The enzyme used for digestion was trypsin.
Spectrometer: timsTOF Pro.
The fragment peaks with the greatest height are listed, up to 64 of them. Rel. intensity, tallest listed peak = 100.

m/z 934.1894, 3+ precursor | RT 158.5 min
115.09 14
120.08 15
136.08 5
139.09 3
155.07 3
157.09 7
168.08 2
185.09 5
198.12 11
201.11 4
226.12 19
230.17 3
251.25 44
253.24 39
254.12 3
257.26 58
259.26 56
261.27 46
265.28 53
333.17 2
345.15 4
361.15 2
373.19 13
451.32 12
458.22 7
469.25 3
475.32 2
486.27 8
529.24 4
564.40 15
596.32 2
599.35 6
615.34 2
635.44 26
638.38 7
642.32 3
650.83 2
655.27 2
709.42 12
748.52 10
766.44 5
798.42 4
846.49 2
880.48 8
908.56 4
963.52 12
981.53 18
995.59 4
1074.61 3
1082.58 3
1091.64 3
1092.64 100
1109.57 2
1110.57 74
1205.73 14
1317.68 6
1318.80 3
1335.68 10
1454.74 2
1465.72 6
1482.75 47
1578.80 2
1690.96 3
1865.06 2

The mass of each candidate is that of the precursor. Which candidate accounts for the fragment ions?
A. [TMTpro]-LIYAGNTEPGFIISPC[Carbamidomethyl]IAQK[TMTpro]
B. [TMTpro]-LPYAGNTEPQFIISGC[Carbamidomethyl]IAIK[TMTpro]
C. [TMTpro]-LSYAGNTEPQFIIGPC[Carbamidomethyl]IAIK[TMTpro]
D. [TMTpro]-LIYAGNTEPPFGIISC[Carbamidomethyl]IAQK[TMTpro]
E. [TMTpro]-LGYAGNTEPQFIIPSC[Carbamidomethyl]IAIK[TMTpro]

E: [TMTpro]-LGYAGNTEPQFIIPSC[Carbamidomethyl]IAIK[TMTpro]. Matched b and y ions per candidate: 1 for A, 5 for B, 5 for C, 1 for D and 18 for E.

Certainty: 99%
Assignments: 451.32 is y1+, 564.40 is y2+, 635.44 is y3+, 748.52 is y4+, 908.56 is y5+, 995.59 is y6+, 1092.64 is y7+, 1205.73 is y8+, 1318.80 is y9+, 475.32 is b2+, 638.38 is b3+, 709.42 is b4+, 766.44 is b5+, 880.48 is b6+, 981.53 is b7+, 1110.57 is b8+, 1335.68 is b10+, 1482.75 is b11+, 1074.61 is y7-H2O+, 963.52 is b7-H2O+, 1317.68 is b10-H2O+, 1465.72 is b11-NH3+, 1578.80 is b12-NH3+, 1082.58 is a8+, 185.09 is internal-PS, 226.12 is internal-PQ, 361.15 is internal-SC[Carbamidomethyl]I, 373.19 is internal-PQF, 486.27 is internal-PQFI, 529.24 is internal-PSC[Carbamidomethyl]IA, 599.35 is internal-PQFII, 642.32 is internal-PSC[Carbamidomethyl]IAI, 120.08 is Imm-F, 136.08 is Imm-Y